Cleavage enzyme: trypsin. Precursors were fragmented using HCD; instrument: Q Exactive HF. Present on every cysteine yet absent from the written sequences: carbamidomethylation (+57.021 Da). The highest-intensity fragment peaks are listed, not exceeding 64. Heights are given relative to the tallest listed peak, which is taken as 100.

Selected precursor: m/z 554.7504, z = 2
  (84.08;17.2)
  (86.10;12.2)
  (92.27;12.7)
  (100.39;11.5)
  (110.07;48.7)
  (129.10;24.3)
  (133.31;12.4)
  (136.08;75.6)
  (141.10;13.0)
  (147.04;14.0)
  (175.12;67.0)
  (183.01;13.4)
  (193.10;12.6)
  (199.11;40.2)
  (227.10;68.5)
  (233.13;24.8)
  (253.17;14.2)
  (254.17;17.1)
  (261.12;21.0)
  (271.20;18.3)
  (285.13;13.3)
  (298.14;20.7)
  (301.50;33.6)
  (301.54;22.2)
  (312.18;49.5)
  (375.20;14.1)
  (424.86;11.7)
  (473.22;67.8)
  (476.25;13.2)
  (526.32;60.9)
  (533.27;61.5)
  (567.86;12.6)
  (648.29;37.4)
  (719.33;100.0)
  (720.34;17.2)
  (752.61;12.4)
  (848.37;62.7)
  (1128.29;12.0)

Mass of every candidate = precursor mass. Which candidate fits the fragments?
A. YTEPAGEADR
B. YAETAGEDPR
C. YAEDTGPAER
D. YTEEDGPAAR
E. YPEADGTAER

E (YPEADGTAER). Per candidate, the matched b and y ions number 2 for A, 2 for B, 3 for C, 2 for D and 9 for E.

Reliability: 0.99
Interpreted peaks: 719.33: y7, 136.08: imm. Y, 227.10: PE internal, 473.22: y9^2+, 175.12: y1, 848.37: y8, 533.27: y5, 199.11: PE-CO internal, 648.29: y6, 233.13: a2, 261.12: b2, 298.14: PEA internal, 375.20: y3, 476.25: y4